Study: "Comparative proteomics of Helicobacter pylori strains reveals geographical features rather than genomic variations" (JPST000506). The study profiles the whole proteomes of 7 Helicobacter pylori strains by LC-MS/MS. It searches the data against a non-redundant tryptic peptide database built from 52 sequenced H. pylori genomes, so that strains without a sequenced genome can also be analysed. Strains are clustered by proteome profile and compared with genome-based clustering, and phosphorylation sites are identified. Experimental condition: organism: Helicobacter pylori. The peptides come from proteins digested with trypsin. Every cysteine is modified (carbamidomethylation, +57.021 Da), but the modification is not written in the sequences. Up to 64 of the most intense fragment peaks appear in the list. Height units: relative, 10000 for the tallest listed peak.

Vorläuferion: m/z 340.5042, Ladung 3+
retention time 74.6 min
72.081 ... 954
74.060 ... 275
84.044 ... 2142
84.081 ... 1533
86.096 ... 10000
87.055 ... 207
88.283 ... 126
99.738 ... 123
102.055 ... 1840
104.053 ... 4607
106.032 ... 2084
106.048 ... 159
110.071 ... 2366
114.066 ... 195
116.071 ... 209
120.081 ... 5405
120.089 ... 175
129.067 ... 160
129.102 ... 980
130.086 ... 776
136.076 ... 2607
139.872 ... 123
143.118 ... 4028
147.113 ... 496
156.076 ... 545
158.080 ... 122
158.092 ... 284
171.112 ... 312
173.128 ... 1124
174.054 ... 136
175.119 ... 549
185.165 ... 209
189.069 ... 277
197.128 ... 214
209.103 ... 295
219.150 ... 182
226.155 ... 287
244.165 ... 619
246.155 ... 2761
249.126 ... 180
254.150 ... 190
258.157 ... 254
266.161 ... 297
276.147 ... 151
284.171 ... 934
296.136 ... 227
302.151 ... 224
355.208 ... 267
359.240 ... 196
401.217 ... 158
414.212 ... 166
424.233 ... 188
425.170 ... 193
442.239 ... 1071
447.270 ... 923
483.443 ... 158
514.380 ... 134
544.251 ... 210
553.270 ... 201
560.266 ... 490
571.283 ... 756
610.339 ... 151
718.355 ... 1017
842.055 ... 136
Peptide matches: {"MGLFESAHK": "99%"}
Formula: C45H70N12O13S
Monoisotopic mass: 1018.4906 Da
Error: +0.2 ppm
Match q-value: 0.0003
Neutral mass: 1018.491 Da
Residues the ladder does not order: M1-G2
Matched peaks:
86.10  Imm-L/I
120.08  Imm-F
104.05  Imm-M
143.12  int. GL-CO
110.07  Imm-H
84.04  Imm-E-H2O
102.06  Imm-E
84.08  Imm-K-NH3
442.24  y4+
718.36  y6+
129.10  y1-H2O+
284.17  y2+
130.09  y1-NH3+
571.28  y5+
147.11  y1+
171.11  int. GL
266.16  y2-H2O+
209.10  int. AH
189.07  b2+
74.06  y1++
355.21  y3+
296.14  int. SAH
302.15  b3+
553.27  y5-H2O+
424.23  y4-H2O+